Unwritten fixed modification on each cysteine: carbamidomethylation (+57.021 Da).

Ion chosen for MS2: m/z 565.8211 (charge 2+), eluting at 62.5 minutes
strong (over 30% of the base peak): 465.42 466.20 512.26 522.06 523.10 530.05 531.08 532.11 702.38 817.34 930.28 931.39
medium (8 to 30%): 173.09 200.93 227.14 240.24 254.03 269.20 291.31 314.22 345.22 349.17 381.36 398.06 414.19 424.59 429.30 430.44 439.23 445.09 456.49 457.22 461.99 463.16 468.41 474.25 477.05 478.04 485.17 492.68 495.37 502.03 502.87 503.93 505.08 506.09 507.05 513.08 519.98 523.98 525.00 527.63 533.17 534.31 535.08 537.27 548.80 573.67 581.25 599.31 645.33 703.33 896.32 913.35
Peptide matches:
1. SLLDGLSNLAK (prob. 99%)
Elemental formula: C49H87N13O17
Calculated monoisotopic mass: 1129.6343 Da
Error: -5.9 ppm
Backbone bonds with an ion: 8 of 10
Protein match: Poly(3-hydroxyalkanoate) polymerase 1 (phaA, Q88D25)
Protein's organism: Pseudomonas putida
Measured neutral mass: 1129.628 Da
Residues the ladder does not order: N8-L9, A10-K11
Ion assignments:
  930.28 y9+
  702.38 y7+
  817.34 y8+
  522.06 y10++
  931.39 y9+ isotope
  703.33 y7+ isotope
  599.31 b6+
  445.09 y4+
  173.09 a2+
  429.30 b4+
  200.93 b2+
  581.25 b6-H2O+
  913.35 b9+
  896.32 b9-NH3+
  645.33 y6+

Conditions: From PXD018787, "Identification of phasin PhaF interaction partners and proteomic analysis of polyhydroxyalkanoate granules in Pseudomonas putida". The analysed material came from Pseudomonas putida KT2440. The sample: strain: KT2440; material: PHA granules; medium: M63 nitrogen-limited minimal medium with 15 mM sodium octanoate; time: 24 hours; extract: glycerol gradient granule isolation. The peptides come from proteins digested with trypsin. Spectra were acquired by CID fragmentation; the instrument was LTQ Orbitrap Velos. The fragment scans are low resolution (about ±0.5 m/z).